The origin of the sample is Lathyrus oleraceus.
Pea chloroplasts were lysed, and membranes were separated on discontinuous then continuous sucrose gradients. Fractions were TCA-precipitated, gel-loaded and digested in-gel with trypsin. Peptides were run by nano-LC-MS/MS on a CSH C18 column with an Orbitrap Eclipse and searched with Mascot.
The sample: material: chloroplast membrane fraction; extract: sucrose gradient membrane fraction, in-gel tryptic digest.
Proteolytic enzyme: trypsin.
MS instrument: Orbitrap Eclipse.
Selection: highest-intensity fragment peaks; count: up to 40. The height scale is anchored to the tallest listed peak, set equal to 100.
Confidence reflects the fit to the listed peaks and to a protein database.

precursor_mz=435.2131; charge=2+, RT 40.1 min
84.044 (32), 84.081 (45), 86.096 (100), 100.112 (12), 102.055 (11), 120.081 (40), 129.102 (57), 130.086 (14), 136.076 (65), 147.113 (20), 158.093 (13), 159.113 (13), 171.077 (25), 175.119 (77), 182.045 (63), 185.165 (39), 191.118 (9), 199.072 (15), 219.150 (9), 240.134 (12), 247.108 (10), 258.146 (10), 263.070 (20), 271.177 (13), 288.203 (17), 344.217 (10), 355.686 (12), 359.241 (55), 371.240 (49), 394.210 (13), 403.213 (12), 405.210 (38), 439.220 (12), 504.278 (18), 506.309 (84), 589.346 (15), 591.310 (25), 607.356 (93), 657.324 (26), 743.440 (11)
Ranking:
* DM[Oxidation]TFALR: 99%
Mods: oxidation on M2
Error: +0.4 ppm
Matched intensity: 45%
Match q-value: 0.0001
Protein: Protein translocase subunit SecA (KIW84_064327, A0A9D4WC80)
Protein's organism: Pisum sativum
Observed mass: 868.412 Da
Residues whose order the peaks leave open: D1-M2
Fragment matches: 86.096 is L/I immonium, 120.081 is F immonium, 158.093 is y1-NH3, 175.119 is y1, 199.072 is b2-CH4SO, 263.070 is b2, 271.177 is y2-NH3, 288.203 is y2, 359.241 is y3, 403.213 is prec-CH4SO 2+, 506.309 is y4, 589.346 is y5-H2O, 607.356 is y5